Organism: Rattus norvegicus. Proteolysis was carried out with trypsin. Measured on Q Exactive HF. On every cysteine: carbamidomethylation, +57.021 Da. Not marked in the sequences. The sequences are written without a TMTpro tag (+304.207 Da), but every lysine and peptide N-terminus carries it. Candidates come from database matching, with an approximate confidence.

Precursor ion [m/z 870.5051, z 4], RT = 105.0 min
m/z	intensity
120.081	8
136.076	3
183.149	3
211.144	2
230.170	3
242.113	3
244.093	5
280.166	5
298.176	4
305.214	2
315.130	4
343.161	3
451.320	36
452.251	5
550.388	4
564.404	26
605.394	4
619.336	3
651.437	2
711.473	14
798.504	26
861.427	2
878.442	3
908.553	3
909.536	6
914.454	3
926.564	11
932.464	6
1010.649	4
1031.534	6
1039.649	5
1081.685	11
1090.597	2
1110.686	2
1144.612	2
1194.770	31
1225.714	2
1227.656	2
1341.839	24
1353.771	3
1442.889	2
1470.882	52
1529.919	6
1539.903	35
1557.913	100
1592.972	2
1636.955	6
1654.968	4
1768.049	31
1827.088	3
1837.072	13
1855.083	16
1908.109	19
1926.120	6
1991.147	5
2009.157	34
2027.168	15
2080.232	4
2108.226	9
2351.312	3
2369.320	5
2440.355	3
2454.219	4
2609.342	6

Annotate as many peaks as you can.
1557.913: b(9); 1470.882: b(8); 451.320: y(1); 1539.903: b(9)-H2O; 1768.049: b(11); 1194.770: b(6); 564.404: y(2); 798.504: y(4); 1341.839: b(7); 1908.109: b(13)-H2O; 1855.083: b(12); 2027.168: b(14); 711.473: y(3); 1837.072: b(12)-H2O; 926.564: y(5); 1081.685: b(5); 2108.226: b(15)-H2O; 120.081: imm. F; 1636.955: b(10)-H2O; 1529.919: a(9); 1926.120: b(13); 909.536: y(5)-NH3; 280.166: internal SPL-H2O; 1039.649: y(6); 2369.320: b(17); 244.093: internal QD; 315.130: internal QDA; 1654.968: b(10); 298.176: internal SPL; 1010.649: b(4); 908.553: y(5)-H2O; 1827.088: a(12); 183.149: internal PL-CO; 2440.355: b(18); 343.161: internal VQD; 2351.312: b(17)-H2O; 1353.771: y(9); 305.214: intact tag; 211.144: internal PL; 1225.714: y(8); 1442.889: a(8); 1110.686: y(7)

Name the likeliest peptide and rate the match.
KTATALFESPLSATVQDALQSFLK
How sure: 99%

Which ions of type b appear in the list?
b4, b5, b6, b7, b8, b9, b10, b11, b12, b13, b14, b17 and b18.

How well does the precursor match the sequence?
With a calculated m/z of 870.5049, the error comes to +0.2 ppm.

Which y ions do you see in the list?
y1, y2, y3, y4, y5, y6, y7, y8 and y9.